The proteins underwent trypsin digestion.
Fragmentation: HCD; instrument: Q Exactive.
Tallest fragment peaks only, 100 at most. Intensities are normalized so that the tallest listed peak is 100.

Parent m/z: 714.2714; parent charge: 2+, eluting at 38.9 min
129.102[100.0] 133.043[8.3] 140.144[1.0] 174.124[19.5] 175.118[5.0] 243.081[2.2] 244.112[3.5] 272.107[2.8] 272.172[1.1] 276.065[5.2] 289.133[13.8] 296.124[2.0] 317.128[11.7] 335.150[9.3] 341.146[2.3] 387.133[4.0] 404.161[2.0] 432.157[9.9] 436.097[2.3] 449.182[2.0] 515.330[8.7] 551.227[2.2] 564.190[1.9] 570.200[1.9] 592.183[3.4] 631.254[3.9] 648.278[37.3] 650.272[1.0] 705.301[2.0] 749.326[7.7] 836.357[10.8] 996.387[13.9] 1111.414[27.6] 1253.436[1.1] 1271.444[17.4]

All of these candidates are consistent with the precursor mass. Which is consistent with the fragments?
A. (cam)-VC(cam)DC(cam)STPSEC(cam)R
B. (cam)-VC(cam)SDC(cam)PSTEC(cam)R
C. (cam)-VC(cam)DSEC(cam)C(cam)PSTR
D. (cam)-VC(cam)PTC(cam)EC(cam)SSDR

It is A, (cam)-VC(cam)DC(cam)STPSEC(cam)R.

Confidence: probable
Peak assignments: 129.10 (a1), 133.04 (imm. C(cam)), 175.12 (y1), 276.07 (internal-C(cam)D), 289.13 (a2), 317.13 (b2), 335.15 (y2), 404.16 (a3), 432.16 (b3), 436.10 (internal-C(cam)DC(cam)), 551.23 (y4), 564.19 (a4), 592.18 (b4), 631.25 (y5-NH3), 648.28 (y5), 749.33 (y6), 836.36 (y7), 996.39 (y8), 1111.41 (y9), 1271.44 (y10)